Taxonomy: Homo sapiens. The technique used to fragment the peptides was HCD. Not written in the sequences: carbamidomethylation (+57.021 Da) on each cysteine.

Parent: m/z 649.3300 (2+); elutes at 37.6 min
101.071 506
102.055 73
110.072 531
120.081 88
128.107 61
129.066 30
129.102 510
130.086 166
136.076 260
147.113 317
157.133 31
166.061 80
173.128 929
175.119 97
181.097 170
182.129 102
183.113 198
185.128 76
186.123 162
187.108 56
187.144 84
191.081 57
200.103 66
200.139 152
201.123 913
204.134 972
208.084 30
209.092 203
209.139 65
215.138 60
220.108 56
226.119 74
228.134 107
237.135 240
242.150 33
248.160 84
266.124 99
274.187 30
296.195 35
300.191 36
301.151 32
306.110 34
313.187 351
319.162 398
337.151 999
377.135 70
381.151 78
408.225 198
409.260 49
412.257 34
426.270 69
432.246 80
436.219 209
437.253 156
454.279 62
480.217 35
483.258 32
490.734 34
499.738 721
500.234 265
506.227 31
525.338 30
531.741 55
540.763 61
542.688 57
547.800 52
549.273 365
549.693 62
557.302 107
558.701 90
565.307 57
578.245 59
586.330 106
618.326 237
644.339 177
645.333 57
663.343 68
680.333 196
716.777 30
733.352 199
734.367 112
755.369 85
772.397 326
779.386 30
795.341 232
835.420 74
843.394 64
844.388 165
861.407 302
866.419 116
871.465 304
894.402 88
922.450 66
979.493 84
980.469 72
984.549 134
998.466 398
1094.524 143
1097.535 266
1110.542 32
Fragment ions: 101.071 Imm-Q | 110.072 Imm-H | 129.102 y_1-18 | 130.086 y_1-17 | 147.113 y_1 | 173.128 a_2 | 183.113 b_2-18 | 186.123 y_2-18 | 187.108 y_2-17 | 201.123 b_2 | 204.134 y_2 | 209.139 internal-VH-28 | 237.135 internal-VH | 266.124 internal-HQ | 300.191 b_3 | 301.151 y_5-17^2 | 319.162 y_3 | 381.151 internal-HQD | 432.246 y_4 | 437.253 b_4 | 480.217 internal-VHQD | 490.734 y_8-18^2 | 499.738 y_8^2 | 540.763 y_9-17^2 | 549.273 y_9^2 | 565.307 b_5 | 618.326 y_5 | 680.333 b_6 | 733.352 y_6 | 843.394 y_7-18 | 844.388 y_7-17 | 861.407 y_7 | 866.419 b_7 | 979.493 b_8 | 998.466 y_8 | 1094.524 b_9 | 1097.535 y_9
Candidates, best first:
  TVVHQDWLN(deam)GK (0.99)
Modified residues: deamidation on N9
Elemental formula: C58H88N16O18
Error: -0.6 ppm
Backbone bonds with an ion: 9 of 10
Protein: Immunoglobulin heavy constant gamma 2 (IGHG2, P01859)
Protein positions: 186-196
Order not fixed by the main ion series: T1-V2